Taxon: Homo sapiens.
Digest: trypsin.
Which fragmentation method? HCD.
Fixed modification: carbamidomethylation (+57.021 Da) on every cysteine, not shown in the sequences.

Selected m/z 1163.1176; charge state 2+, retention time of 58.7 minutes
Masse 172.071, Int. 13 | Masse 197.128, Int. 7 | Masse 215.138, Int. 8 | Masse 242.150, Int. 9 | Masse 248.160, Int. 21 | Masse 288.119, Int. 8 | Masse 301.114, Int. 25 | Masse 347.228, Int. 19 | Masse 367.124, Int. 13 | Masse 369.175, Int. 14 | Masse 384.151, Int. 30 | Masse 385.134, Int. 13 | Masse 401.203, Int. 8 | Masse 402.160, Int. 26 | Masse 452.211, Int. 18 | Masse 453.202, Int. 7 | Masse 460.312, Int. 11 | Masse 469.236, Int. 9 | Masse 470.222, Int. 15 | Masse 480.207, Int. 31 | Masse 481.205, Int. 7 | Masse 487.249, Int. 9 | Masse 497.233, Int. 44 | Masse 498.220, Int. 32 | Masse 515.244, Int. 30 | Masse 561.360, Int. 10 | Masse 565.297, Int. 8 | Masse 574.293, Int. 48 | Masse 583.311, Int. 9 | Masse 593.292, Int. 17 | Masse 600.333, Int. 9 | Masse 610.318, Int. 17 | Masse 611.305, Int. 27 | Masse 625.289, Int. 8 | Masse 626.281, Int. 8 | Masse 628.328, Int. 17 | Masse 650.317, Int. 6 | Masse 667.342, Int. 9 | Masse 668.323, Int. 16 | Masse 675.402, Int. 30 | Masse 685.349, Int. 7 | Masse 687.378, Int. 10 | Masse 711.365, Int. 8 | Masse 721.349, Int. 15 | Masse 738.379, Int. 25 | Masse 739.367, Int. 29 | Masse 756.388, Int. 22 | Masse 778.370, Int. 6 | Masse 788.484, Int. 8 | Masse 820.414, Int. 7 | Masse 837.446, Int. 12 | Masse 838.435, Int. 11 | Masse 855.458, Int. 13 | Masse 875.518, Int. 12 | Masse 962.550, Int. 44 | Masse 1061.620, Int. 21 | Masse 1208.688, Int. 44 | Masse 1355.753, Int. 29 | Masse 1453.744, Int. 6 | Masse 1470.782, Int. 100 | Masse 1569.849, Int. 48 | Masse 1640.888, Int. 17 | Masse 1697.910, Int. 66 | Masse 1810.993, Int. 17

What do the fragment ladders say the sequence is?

The precursor appears at m/z 1163.1176 with charge 2+; its neutral mass is 2324.221 Da.

Reading the y ions from the C-terminus, with water plus a proton (19.018) as the start:
y2 248.160: +229.142 = a gap, perhaps K + T
y3 347.228: +99.068 = V
y4 460.312: +113.084 = L/I
y5 561.360: +101.048 = T
y6 675.402: +114.042 = N
y7 788.484: +113.082 = L/I
y8 875.518: +87.034 = S
y9 962.550: +87.032 = S
y10 1061.620: +99.070 = V
y11 1208.688: +147.068 = F
y12 1355.753: +147.065 = F
y13 1470.782: +115.029 = a gap consistent with D
y14 1569.849: +99.067 = V
y15 1640.888: +71.039 = A
y16 1697.910: +57.022 = G
y17 1810.993: +113.083 = L/I
From the last y ion up to MH+: 514.23 = an unresolved gap

Series: b; read from: N-terminus; start: a proton (1.007):
b2 172.071: +171.064 = a gap, perhaps G + N
b3 301.114: +129.043 = E
b4 402.160: +101.046 = T
b5 515.244: +113.084 = L/I
b6 628.328: +113.084 = L/I
b7 685.349: +57.021 = G
b8 756.388: +71.039 = A
b9 855.458: +99.070 = V

These steps get as far as [gap 171.064]ETLLGAV[gap 115.029]FFVSSLNTLV[gap 229.142], leaving the gaps open. Leu and Ile weigh the same, so both are written L.

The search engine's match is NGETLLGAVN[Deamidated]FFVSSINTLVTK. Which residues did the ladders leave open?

171.064 = NG (calculated 171.064)
115.029 = N[Deamidated] (calculated 115.027)
229.142 = TK (calculated 229.143)
The peptide's calculated mass is 2324.226 Da.

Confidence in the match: 99%
Assigned peaks: 172.071 b2 | 197.128 int TL-H2O | 215.138 int TL | 242.150 int LGA | 248.160 y2 | 288.119 int GET | 301.114 b3 | 347.228 y3 | 384.151 b4-H2O | 385.134 b4-NH3 | 401.203 int GETL | 402.160 b4 | 460.312 y4 | 487.249 a5 | 497.233 b5-H2O | 498.220 b5-NH3 | 515.244 b5 | 561.360 y5 | 600.333 a6 | 610.318 b6-H2O | 611.305 b6-NH3 | 628.328 b6 | 667.342 b7-H2O | 668.323 b7-NH3 | 675.402 y6 | 685.349 b7 | 738.379 b8-H2O | 739.367 b8-NH3 | 756.388 b8 | 788.484 y7 | 837.446 b9-H2O | 838.435 b9-NH3 | 855.458 b9 | 875.518 y8 | 962.550 y9 | 1061.620 y10 | 1208.688 y11 | 1355.753 y12 | 1453.744 y13-NH3 | 1470.782 y13 | 1569.849 y14 | 1640.888 y15 | 1697.910 y16 | 1810.993 y17